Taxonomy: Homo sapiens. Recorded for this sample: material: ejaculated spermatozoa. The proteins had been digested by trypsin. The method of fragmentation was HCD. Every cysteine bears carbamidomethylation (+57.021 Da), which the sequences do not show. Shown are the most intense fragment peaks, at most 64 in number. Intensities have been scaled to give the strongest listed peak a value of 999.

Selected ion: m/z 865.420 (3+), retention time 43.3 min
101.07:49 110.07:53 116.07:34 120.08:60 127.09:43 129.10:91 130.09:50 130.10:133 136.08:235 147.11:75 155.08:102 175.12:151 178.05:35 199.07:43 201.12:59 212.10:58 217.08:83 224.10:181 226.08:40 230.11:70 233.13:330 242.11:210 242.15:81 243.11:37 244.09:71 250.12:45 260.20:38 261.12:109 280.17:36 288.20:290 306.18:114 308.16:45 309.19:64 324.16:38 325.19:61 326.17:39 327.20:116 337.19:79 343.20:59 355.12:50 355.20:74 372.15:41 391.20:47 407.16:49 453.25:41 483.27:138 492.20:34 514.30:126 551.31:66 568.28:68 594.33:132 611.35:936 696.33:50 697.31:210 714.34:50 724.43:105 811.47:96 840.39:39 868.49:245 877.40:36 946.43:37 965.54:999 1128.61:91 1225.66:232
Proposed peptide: QTLQNEYSSTDTPYPGSLPPELR as its M+1 isotope
Estimated confidence: fairly high
Other candidates: none close
Intensity explained: 84% | Bond coverage: 14 of 22 | Neutral mass: 2593.238 Da (M+1 peak) | Order not fixed by the main ion series: Q1-T2, Q4-E6, S8-T12, P20-E21
What each peak is: 101.07 a(1), 127.09 int PG-CO, 136.08 imm Y, 155.08 int PG, 175.12 y(1), 199.07 int TD-H2O, 201.12 int SL, 212.10 b(2)-H2O, 217.08 int TD, 224.10 int PGS-H2O, 226.08 int NE-H2O, 230.11 b(2), 233.13 int PY-CO, 242.11 int PGS, 242.15 int LQ, 244.09 int NE, 261.12 int PY, 288.20 y(2), 306.18 y(5)++, 324.16 int PPE, 325.19 b(3)-H2O, 326.17 b(3)-NH3, 343.20 b(3), 355.20 int PGSL, 372.15 int QNE, 407.16 int NEY, 453.25 b(4)-H2O, 483.27 y(9)++, 514.30 y(4), 568.28 b(5)-NH3, 594.33 y(5)-NH3, 611.35 y(5), 696.33 b(6)-H2O, 697.31 b(6)-NH3, 714.34 b(6), 724.43 y(6), 811.47 y(7), 868.49 y(8), 877.40 b(7), 946.43 b(8)-H2O, 965.54 y(9), 1128.61 y(10), 1225.66 y(11)